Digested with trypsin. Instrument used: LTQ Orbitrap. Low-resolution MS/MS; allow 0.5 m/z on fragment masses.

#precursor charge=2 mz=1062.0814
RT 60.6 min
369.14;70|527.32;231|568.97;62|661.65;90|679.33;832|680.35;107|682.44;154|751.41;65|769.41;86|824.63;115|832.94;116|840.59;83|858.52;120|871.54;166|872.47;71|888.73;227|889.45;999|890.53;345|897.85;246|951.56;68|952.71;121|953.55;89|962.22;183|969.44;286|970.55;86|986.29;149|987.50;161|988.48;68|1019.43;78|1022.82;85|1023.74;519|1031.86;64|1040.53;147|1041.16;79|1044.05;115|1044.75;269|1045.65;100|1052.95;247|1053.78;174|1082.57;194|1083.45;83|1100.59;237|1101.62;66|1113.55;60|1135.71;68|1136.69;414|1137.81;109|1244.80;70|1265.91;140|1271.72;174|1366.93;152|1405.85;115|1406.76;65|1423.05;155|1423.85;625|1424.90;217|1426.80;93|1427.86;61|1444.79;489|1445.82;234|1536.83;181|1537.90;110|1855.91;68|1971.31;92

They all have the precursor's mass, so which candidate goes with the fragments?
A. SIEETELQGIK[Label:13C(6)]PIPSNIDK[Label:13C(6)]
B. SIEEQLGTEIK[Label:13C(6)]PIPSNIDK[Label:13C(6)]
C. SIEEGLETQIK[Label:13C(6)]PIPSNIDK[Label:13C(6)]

B, sequence SIEEQLGTEIK[Label:13C(6)]PIPSNIDK[Label:13C(6)]. Count the b and y ions that match: 16 for A, 21 for B and 15 for C.

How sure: 0.99
Fragment assignments: 568.97: y10^2 | 679.33: y6 | 680.35: y6 iso1 | 682.44: b6-H2O | 769.41: y14^2 | 832.94: y15^2 | 858.52: b8 | 871.54: y8-H2O | 888.73: y16-H2O^2 | 889.45: y8 | 890.53: y8 iso1 | 897.85: y16^2 | 962.22: y17^2 | 969.44: b9-H2O | 970.55: b9-H2O iso1 | 986.29: b18^2 | 987.50: b9 | 988.48: b9 iso1 | 1023.74: y9 | 1052.95: parent-H2O^2 | 1082.57: b10-H2O | 1083.45: b10-H2O iso1 | 1100.59: b10 | 1101.62: b10 iso1 | 1136.69: y10 | 1137.81: y10 iso1 | 1265.91: y11 | 1366.93: y12 | 1405.85: y13-H2O | 1423.85: y13 | 1424.90: y13 iso1 | 1426.80: b13-H2O | 1444.79: b13 | 1445.82: b13 iso1 | 1536.83: y14 | 1537.90: y14 iso1 | 1855.91: b17